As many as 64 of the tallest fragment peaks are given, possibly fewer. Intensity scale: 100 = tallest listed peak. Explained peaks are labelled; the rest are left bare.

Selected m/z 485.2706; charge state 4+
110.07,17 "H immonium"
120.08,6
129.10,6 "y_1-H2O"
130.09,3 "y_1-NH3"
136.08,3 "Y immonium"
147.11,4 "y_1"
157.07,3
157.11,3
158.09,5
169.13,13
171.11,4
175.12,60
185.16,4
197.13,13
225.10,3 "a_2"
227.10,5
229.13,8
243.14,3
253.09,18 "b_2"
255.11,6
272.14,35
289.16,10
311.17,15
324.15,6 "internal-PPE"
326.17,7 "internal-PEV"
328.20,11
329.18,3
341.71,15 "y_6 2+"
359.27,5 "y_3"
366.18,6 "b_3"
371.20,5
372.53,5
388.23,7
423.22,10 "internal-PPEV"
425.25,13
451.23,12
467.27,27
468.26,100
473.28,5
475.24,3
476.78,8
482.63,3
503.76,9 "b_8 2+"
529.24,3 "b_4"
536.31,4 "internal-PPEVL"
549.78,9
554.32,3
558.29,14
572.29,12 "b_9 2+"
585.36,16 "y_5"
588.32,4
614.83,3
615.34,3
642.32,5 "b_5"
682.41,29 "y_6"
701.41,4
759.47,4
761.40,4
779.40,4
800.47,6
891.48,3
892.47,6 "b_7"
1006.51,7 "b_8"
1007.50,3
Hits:
#1 DHIYLHLNHLPPEVLK (almost certain)
Mods: none
Monoisotopic mass: 1937.0523 Da
Matched intensity: 30%
Backbone bonds with an ion: 11 of 15
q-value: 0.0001
Protein: Succinate dehydrogenase [ubiquinone] flavoprotein subunit 1, mitochondrial (SDH1-1, O82663)
Observed mass: 1937.053 Da
Order taken from the database: D1-H2, H6-L7, P12-E13, V14-L15

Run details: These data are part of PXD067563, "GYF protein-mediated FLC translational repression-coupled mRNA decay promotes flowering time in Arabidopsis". The sample analysed here came from Arabidopsis thaliana. Sample conditions: material: seedlings; time: 1 week old; genotype: wild type; treatment: GFP-Trap pull-down; extract: GFP-Trap immunoprecipitate, on-bead digest. Digestion enzyme: trypsin. Fragmentation was carried out by HCD, with Orbitrap Eclipse as the instrument.